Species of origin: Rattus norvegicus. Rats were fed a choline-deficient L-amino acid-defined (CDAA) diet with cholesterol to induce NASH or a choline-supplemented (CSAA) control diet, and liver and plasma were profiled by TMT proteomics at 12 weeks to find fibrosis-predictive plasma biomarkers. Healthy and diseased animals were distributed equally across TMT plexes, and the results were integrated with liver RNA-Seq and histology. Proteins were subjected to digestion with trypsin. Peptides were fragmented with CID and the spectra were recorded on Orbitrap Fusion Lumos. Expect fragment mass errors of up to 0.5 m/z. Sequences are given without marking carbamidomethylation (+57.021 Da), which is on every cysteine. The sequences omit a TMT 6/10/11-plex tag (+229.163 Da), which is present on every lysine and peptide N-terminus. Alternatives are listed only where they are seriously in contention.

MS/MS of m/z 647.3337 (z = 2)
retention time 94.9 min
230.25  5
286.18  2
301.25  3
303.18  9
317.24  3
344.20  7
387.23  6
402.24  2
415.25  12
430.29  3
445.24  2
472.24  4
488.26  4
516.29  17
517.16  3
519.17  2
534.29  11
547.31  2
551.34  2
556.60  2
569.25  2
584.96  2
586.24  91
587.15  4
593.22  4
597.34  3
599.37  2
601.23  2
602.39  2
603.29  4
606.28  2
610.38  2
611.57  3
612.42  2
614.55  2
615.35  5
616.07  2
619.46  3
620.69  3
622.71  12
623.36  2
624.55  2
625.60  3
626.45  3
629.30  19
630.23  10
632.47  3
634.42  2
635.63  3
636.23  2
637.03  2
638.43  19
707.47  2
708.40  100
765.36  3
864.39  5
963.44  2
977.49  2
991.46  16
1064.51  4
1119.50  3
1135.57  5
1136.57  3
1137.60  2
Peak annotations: {"y2": 303.18, "b1": 317.24, "a2": 402.24, "y3-NH3": 415.25, "b2": 430.29, "y5": 586.24, "y5 13C": 587.15, "b3": 593.22, "precursor-H2O(2+)": 638.43, "b4": 708.40, "b5": 765.36, "y7": 864.39, "b7": 991.46, "b8": 1119.50}
Best candidate: SIYDGPEQR, 0.99
Chemical formula: C53[13C]4H89N14[15N]O19 | Calculated mass: 1292.6564 Da | Error: -2.7 ppm | Explained intensity: 59% | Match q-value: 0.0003 | From protein: Electron transfer flavoprotein-ubiquinone oxidoreductase, mitochondrial (Etfdh, Q6UPE1) | Protein positions: 550-558 | Taxon: Rattus norvegicus | Precursor neutral mass: 1292.653 Da | Termini: one end was not made by the enzyme | Order not shown by the fragments: P6-E7